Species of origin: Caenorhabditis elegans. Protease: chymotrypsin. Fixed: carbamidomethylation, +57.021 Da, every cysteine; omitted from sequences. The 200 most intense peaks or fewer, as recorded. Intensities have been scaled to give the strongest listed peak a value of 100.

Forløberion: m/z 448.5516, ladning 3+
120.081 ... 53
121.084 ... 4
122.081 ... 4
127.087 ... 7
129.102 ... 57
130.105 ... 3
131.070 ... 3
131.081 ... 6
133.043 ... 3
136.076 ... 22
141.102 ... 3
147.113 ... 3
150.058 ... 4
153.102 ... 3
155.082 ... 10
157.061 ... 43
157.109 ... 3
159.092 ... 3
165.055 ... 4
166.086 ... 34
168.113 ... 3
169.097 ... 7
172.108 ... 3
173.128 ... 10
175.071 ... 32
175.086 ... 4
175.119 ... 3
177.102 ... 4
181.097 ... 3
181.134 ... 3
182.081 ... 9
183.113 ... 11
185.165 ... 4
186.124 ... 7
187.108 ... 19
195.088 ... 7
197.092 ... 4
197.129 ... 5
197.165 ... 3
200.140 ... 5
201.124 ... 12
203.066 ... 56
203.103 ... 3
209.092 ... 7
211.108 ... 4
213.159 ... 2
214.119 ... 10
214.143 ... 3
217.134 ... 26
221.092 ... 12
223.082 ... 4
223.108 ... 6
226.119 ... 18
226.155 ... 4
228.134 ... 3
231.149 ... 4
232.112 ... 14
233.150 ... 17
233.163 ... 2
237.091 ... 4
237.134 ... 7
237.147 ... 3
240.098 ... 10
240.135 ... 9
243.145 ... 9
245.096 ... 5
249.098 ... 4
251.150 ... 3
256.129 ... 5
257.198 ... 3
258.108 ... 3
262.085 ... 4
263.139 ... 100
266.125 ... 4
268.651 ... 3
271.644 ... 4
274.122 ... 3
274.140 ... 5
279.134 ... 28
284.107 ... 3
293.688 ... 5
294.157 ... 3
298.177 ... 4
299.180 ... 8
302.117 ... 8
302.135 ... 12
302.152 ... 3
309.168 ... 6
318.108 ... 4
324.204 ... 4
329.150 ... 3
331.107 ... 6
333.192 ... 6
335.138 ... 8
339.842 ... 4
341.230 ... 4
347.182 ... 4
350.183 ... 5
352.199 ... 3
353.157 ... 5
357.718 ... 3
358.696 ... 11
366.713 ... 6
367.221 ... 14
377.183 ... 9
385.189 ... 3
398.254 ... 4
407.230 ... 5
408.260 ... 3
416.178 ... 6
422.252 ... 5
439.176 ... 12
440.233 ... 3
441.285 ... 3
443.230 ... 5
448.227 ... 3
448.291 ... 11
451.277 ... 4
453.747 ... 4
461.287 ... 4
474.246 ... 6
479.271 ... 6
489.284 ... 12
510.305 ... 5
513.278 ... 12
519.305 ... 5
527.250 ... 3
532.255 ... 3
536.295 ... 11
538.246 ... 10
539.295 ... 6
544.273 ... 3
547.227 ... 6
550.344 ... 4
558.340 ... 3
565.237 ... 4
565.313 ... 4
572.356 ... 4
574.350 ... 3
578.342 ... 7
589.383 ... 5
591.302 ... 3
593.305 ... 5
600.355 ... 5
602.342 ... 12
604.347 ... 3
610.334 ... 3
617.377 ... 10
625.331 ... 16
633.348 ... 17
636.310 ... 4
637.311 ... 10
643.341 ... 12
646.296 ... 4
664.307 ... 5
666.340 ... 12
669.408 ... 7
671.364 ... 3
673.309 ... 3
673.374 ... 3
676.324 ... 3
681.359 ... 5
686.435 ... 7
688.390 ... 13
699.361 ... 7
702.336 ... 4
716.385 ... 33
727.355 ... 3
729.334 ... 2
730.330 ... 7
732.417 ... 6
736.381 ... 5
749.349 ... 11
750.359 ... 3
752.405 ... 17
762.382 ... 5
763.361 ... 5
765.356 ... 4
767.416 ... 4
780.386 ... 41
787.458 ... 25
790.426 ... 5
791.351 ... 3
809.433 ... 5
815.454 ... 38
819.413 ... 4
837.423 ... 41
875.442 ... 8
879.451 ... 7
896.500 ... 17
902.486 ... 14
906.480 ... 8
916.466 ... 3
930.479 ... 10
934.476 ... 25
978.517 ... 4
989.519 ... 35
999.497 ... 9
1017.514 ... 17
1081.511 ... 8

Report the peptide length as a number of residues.
12 residues in total.

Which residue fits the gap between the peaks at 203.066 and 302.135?
The distance between the peaks is 99.069, which fits the residue mass of valine (V), 99.068.

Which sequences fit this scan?
SDVNKVHGPM[Oxidation]PF - almost certain

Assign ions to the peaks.
- 120.08: Imm-F
- 121.08: Imm-F iso1
- 166.09: y1
- 175.07: a2
- 203.07: b2
- 263.14: y2
- 274.14: a3
- 294.16: int. VHG
- 302.12: int. GPM[Oxidation]
- 302.14: b3
- 416.18: b4
- 422.25: int. KVHG
- 439.18: int. HGPM[Oxidation]
- 441.29: int. VNKV
- 443.23: y4-CH4SO
- 479.27: int. NKVH
- 527.25: b5-NH3
- 532.26: b10-H2O++
- 544.27: b5
- 625.33: b6-H2O
- 637.31: y6-CH4SO
- 643.34: b6
- 736.38: y7-CH4SO
- 809.43: a8
- 819.41: b8-H2O
- 837.42: b8
- 906.48: a9
- 916.47: b9-H2O
- 934.48: b9
- 978.52: y9-CH4SO
- 1017.51: b10-CH4SO
- 1081.51: b10

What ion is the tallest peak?
The signal at m/z 263.139 corresponds to y2, namely the last 2 residues (PF), charge 1+.

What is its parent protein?
Peptidase M24 domain-containing protein (CELE_W08E12.7, Q9N5B3), residues 278 to 289.

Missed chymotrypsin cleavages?
Count: 0.

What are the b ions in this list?
b2, b3, b4, b5, b6, b8, b9 and b10.